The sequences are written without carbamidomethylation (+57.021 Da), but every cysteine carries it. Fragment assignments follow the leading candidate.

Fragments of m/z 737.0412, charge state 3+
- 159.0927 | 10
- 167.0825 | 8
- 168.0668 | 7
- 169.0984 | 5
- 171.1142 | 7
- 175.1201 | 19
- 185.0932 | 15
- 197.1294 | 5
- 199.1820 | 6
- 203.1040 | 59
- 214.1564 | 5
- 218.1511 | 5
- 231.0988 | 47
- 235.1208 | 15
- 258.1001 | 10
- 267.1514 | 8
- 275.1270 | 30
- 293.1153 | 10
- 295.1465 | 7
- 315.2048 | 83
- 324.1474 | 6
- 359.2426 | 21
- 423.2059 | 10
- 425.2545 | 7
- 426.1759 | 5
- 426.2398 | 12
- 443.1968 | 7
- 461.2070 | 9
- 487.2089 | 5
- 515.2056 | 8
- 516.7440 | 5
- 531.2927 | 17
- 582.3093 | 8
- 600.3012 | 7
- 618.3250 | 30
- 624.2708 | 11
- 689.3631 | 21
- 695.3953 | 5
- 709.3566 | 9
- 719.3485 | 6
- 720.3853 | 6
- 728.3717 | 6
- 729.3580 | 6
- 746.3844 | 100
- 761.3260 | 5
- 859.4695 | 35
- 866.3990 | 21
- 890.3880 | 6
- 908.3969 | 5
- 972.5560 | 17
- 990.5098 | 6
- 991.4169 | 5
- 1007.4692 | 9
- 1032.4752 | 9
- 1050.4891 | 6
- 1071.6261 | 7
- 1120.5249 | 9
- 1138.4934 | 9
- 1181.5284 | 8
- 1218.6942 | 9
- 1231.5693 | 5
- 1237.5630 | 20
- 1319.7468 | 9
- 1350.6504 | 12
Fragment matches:
171.1142 → internal-LG
175.1201 → y1
203.1040 → a2
231.0988 → b2
235.1208 → internal-PH
359.2426 → y3
487.2089 → b8-H2O^2
531.2927 → y5
582.3093 → internal-PHTFV
618.3250 → y6
689.3631 → y7
695.3953 → internal-PHTFVL
720.3853 → y14-NH3^2
728.3717 → y8-H2O
729.3580 → y8-NH3
746.3844 → y8
859.4695 → y9
972.5560 → y10
991.4169 → b8
1071.6261 → y11
1138.4934 → b9
1218.6942 → y12
1237.5630 → b10
1319.7468 → y13
1350.6504 → b11
Sequence: TEFDYPHTFVLLGASGDLAR (99%)
PTMs: none
Formula: C101H149N25O31
Explained intensity: 55%
Cleavages seen: 12 of 19
Protein: Glucose-6-phosphate 1-dehydrogenase (101746394, A0A8R2AV25)
Residues: 5-24
Taxon: Bombyx mori

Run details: The sample is from Bombyx mori. Recorded for this sample: material: whole animal; time: egg, freshly laid (white); stage: egg. Digestion: trypsin. Data were collected with HCD fragmentation on Orbitrap Exploris 480.